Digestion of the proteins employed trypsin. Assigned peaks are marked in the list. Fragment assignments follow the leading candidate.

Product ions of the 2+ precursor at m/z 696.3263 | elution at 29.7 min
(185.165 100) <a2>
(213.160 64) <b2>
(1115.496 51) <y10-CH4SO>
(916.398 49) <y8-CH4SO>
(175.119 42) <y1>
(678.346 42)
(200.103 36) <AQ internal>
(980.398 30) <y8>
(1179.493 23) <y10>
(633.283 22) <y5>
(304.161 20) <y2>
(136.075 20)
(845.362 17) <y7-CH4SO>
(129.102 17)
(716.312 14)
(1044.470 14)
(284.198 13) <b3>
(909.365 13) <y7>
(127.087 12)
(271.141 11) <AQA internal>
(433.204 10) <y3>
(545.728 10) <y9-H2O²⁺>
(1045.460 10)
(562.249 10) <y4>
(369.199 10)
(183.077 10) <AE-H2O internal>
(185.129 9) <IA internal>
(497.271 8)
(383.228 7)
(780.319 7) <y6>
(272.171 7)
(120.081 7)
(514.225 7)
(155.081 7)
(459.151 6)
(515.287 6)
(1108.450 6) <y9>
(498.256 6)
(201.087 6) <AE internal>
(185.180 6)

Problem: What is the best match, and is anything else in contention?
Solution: VIAQAEM[+15.9949]AEEER 99%